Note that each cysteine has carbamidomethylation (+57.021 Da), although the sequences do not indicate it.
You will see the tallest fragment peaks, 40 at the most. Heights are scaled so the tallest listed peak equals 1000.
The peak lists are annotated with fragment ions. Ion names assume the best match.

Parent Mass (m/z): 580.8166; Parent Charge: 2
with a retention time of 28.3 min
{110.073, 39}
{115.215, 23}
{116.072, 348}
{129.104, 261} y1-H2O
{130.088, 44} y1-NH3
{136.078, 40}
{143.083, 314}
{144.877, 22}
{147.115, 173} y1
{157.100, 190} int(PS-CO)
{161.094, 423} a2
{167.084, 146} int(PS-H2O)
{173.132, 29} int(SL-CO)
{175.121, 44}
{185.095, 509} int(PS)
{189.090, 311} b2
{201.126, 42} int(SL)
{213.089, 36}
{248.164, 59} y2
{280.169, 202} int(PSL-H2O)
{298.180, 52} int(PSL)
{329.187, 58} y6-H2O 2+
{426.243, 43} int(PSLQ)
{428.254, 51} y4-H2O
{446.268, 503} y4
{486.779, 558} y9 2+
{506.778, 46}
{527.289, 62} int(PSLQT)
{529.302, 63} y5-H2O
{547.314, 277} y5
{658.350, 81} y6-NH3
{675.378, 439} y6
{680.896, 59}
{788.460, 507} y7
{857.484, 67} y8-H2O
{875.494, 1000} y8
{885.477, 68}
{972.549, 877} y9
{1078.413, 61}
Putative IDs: {"STPSLQTPTTK": "99%"}
Formula: C49H85N13O19 | Calculated mass: 1159.6085 Da | Precursor error: +8.8 ppm | Bonds covered: 8 of 10 | Order not fixed by the main ion series: S1-T2, P8-T9

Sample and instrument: The sample originates from Homo sapiens. Digestion protease: trypsin. The method of fragmentation was HCD.